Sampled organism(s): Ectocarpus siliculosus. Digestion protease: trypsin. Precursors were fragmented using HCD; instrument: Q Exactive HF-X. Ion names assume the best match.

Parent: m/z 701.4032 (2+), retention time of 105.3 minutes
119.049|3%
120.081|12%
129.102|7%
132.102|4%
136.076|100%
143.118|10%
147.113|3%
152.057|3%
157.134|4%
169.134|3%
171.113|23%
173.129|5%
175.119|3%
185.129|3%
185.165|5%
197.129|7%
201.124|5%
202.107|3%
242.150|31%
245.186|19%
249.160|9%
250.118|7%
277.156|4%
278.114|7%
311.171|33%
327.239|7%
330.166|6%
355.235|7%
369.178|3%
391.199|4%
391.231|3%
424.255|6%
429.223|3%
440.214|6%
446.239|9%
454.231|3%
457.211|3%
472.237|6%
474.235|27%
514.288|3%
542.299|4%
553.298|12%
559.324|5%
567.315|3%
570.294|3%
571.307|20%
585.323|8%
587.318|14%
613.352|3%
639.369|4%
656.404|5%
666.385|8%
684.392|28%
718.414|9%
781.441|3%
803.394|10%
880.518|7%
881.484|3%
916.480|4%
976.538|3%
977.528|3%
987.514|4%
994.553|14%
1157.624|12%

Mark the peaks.
y1 (132.10), y2 (245.19), y6 (718.41), b2 (171.11), b3 (242.15), b4 (355.24), b6 (571.31), b7 (684.39), b8 (781.44), b9 (880.52), b10 (994.55), b11 (1157.62), b5-H2O (424.26), b6-H2O (553.30), b7-H2O (666.39), b10-H2O (976.54), b10-NH3 (977.53), a2 (143.12), a4 (327.24), internal AL-CO (157.13), internal PV-CO (169.13), internal LS-CO (173.13), internal AL (185.13), internal PV (197.13), internal LS (201.12), internal YI-CO (249.16), internal NY-CO (250.12), internal YI (277.16), internal NY (278.11), internal PVN (311.17), internal LSE (330.17), internal NYI (391.20), internal PVNY (474.24), internal PVNYI (587.32), Imm-Y (136.08)

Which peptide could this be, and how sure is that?
1) VAALSELPVNYIL - 0.99